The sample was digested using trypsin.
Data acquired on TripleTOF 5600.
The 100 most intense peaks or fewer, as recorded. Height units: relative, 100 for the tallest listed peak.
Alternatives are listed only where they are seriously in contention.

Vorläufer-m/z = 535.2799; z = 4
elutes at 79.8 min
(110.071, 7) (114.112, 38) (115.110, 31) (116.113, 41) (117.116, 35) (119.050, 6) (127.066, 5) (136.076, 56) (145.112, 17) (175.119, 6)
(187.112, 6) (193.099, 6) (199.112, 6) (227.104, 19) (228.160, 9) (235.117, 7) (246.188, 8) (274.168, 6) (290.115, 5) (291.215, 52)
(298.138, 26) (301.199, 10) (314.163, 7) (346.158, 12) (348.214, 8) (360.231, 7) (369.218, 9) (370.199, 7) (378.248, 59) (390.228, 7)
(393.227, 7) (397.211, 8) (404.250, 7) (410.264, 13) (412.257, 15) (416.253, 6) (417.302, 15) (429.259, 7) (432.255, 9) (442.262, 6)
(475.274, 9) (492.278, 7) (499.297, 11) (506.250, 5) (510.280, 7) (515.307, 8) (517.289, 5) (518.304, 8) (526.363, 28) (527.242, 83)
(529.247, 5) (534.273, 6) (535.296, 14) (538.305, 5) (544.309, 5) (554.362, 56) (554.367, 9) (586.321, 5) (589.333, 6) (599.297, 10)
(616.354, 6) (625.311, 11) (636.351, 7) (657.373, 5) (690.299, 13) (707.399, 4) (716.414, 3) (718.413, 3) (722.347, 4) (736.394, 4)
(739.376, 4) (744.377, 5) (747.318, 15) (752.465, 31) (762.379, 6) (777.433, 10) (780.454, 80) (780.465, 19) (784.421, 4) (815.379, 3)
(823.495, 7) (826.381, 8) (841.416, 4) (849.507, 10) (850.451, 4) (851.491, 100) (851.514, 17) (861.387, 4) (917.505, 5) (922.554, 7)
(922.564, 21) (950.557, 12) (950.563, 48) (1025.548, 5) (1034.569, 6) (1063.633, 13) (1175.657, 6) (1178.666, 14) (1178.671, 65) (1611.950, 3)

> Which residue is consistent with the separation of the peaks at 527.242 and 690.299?
Subtraction gives 163.057, which matches the residue mass of tyrosine (Y) (163.063).

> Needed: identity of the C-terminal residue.
Lysine [K].

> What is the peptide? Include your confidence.
[+144.1021]-K[+144.1021]HPEAVLDVNGYC[+45.9877]SK[+144.1021]
Reliability: 0.99
Could also be: -

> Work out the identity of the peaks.
y1 (291.215), y2 (378.248), y3 (527.242), y4 (690.299), y5 (747.318), y6 (861.387), b1 (417.302), b2 (554.367), b4 (780.465), b5 (851.491), b6 (950.563), b7 (1063.633), b8 (1178.671), y2-H2O (360.231), a2 (526.363), a4 (752.465), a5 (823.495), a6 (922.564), internal PE (227.104), internal HP (235.117), internal PEA (298.138), imm. H (110.071), imm. Y (136.076), tag reporter (114.112), tag reporter (115.110), tag reporter (116.113), tag reporter (117.116)

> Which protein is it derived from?
OmpA family protein (DN052_06675, A0A2W1K6R2), residues 132 to 146.